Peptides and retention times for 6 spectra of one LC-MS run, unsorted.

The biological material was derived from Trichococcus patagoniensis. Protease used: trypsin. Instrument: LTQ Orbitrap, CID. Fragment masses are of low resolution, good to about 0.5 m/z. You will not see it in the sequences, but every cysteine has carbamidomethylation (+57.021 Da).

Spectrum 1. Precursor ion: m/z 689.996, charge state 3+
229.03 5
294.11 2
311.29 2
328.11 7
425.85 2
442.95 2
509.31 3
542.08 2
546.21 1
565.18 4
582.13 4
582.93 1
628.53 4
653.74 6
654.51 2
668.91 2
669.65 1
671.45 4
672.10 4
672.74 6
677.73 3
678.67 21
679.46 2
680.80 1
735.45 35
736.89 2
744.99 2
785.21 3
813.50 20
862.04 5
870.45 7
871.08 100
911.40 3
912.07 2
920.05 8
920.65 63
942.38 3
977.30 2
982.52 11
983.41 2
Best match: NNVDGVYSSDPMKDLNATK
Probability correct: 99%
Peak identities: 229.03 (b(2)), 328.11 (b(3)), 509.31 (y(9)^2), 582.13 (b(6)-NH3), 582.93 (b(6)-NH3 M+1), 653.74 (y(12)^2), 735.45 (y(13)^2), 813.50 (y(15)^2), 862.04 (y(16)-H2O^2), 871.08 (y(16)^2), 920.05 (y(17)^2 or y(8)), 977.30 (y(18)^2)
RT: 27.8 min

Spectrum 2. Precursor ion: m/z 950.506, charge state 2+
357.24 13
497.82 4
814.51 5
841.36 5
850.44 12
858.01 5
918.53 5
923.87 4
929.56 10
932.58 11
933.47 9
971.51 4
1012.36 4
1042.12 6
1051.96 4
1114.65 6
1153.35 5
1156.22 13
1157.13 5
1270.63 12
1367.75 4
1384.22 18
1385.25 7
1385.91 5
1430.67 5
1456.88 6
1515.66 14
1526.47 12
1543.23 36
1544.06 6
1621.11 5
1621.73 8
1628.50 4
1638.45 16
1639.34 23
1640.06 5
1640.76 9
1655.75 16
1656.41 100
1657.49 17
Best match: TVALMNNNIDTDQIIPK
Probability correct: 99%
Peak identities: 357.24 (y(3)), 814.51 (y(7)), 841.36 (b(8)-NH3), 850.44 (y(15)^2), 929.56 (y(8)), 971.51 (b(9)), 1270.63 (y(11)), 1367.75 (y(12)-NH3), 1430.67 (b(13)), 1515.66 (y(13)), 1526.47 (b(14)-NH3), 1656.41 (b(15)), 1657.49 (b(15) M+1)
RT: 35.6 min

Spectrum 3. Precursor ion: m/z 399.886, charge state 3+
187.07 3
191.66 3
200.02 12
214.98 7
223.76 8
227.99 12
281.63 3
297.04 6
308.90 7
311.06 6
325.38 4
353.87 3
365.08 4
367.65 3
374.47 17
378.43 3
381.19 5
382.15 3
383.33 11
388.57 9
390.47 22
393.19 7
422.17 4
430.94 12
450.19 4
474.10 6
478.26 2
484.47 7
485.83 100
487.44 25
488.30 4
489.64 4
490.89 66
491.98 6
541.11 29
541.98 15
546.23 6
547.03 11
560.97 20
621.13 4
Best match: NIAYSAFKQR
Probability correct: 95%
Peak identities: 200.02 (a(2)), 227.99 (b(2)), 325.38 (y(5)^2), 450.19 (y(7)^2), 485.83 (y(8)^2)
RT: 20.6 min

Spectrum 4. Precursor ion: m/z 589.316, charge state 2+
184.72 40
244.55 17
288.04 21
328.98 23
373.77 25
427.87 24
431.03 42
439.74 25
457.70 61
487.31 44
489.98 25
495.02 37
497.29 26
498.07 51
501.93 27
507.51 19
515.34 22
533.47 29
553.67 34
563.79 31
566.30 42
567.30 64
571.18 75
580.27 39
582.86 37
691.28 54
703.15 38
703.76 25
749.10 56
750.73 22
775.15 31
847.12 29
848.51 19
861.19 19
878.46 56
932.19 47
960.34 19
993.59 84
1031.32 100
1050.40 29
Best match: AIDEFDRLAK
Probability correct: 99%
Peak identities: 439.74 (y(7)^2), 487.31 (y(4)), 497.29 (y(8)^2), 553.67 (y(9)^2), 580.27 (precursor-H2O^2), 691.28 (b(6)), 749.10 (y(6)), 847.12 (b(7)), 878.46 (y(7)), 960.34 (b(8)), 993.59 (y(8)), 1031.32 (b(9))
RT: 25.9 min

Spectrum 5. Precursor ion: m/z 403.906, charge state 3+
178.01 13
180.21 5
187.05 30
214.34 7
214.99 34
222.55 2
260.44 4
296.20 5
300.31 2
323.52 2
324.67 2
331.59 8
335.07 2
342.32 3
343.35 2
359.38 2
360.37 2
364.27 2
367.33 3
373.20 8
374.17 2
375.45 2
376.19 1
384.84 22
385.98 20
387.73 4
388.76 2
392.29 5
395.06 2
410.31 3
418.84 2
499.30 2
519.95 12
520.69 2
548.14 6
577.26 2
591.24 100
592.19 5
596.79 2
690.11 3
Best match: NGYKNIFILK
Probability correct: 99%
Peak identities: 187.05 (y(3)^2), 335.07 (b(3)), 373.20 (y(3)), 374.17 (y(3) M+1), 519.95 (y(8)^2), 577.26 (b(5))
RT: 33.9 min

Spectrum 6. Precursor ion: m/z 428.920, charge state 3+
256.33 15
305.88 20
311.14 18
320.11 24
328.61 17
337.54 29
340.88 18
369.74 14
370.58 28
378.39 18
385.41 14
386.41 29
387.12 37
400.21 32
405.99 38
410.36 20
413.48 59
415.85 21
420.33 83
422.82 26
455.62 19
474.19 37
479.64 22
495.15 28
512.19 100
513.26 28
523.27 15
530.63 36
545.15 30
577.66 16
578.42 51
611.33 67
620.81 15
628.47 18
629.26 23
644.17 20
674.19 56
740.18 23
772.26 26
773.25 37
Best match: KVNAVVEAVDIK
Probability correct: 90%
Peak identities: 337.54 (y(6)^2), 370.58 (b(7)^2), 387.12 (y(7)^2), 405.99 (b(8)^2), 422.82 (precursor-H2O^3), 455.62 (b(9)^2), 474.19 (y(4)), 495.15 (b(5)-NH3), 512.19 (b(5)), 545.15 (y(5)), 611.33 (b(6)), 674.19 (y(6)), 740.18 (b(7)), 773.25 (y(7))
RT: 24.3 min